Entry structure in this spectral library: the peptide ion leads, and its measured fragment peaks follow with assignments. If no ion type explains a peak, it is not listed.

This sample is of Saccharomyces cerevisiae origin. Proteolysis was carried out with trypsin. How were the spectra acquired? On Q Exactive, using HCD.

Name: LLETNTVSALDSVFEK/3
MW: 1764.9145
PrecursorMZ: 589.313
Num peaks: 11
129.102 114 y1-18
147.112 134 y1
199.180 607 a2
227.174 350 b2
423.222 244 y3
609.326 172 y5
654.348 130 b6-18
655.342 128 y12^2+
672.357 176 b6
724.349 568 y6
995.506 999 y9
ID confidence: 99%

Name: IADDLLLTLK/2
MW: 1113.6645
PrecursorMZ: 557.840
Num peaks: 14
84.081 17 immonium K-17
86.097 999 immonium L/I
88.040 19 immonium D
129.102 22 y1-18
147.113 30 y1
157.133 245 a2
185.128 140 b2
344.145 22 int(DDL)
361.244 29 y3
457.225 18 int(DDLL)
474.329 29 y4
587.409 24 y5
930.547 181 y8
1001.587 111 y9
ID confidence: 99%

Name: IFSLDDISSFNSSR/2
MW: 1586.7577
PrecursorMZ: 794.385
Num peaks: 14
120.080 816 immonium F
201.122 194 int(SL)
233.163 568 a2
235.108 166 int(FS)
261.158 525 b2
330.178 217 b3-18
348.189 178 b3
697.321 216 y6
784.346 999 y7
897.432 214 y8
1012.468 227 y9
1127.492 283 y10
1240.572 219 y11
1327.605 891 y12
ID confidence: 99%

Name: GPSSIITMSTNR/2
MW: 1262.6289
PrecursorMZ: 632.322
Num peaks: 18
127.086 249 a2
155.081 277 b2
175.118 60 y1
215.138 49 int(IT)
224.102 72 b3-18
242.111 81 b3
311.134 199 b4-18
329.146 77 b4
414.233 166 a5
424.215 170 b5-18
442.226 61 b5
477.240 197 y4
608.279 269 y5
709.327 732 y6
822.410 999 y7
935.486 224 y8
1022.513 274 y9
1109.548 247 y10
ID confidence: 99%

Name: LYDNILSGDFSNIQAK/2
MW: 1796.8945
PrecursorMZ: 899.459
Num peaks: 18
130.086 89 y1-17
136.075 560 immonium Y
147.112 96 y1
218.150 106 y2
230.078 141 int(DN)
249.160 374 a2
277.154 305 b2
343.160 167 int(DNI)
346.209 194 y3
392.183 157 b3
393.139 182 int(YDN)
506.225 549 b4
591.310 162 a5
619.312 183 b5
807.434 140 y7
979.482 539 y9
1066.515 999 y10
1179.606 959 y11
ID confidence: 99%